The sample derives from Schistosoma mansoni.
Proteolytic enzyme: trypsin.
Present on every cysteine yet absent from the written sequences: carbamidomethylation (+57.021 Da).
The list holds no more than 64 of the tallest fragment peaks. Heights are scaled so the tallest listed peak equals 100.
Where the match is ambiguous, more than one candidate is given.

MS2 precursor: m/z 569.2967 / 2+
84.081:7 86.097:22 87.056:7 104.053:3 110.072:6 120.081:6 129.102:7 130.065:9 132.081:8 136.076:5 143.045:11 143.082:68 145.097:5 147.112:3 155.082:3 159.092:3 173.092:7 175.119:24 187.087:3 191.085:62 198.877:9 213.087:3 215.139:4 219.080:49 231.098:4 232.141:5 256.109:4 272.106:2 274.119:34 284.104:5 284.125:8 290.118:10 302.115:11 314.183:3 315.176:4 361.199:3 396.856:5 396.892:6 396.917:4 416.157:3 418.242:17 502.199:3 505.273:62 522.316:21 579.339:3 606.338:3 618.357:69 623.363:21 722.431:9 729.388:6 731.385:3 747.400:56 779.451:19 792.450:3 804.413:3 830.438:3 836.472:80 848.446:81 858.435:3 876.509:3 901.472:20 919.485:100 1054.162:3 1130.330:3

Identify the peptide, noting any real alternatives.
DWGGVTPLHR (99%)

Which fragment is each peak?
y(8)+ 836.472; a(2)+ 274.119; y(1)+ 175.119; imm L/I 86.097; y(5)+ 623.363; y(4)+ 522.316; y(7)+ 779.451; b(2)+ 302.115; y(6)+ 722.431; imm H 110.072; b(2)-H2O+ 284.104; imm W 159.092; b(4)+ 416.157; y(5)-NH3+ 606.338
Likely interfering peptide: SMATELSSVGR (2+), giving b(2)+ 219.080; y(2)+ 232.141; b(3)+ 290.118; y(4)+ 418.242; y(5)+ 505.273; y(6)+ 618.357; y(7)+ 747.400; y(8)+ 848.446; y(9)+ 919.485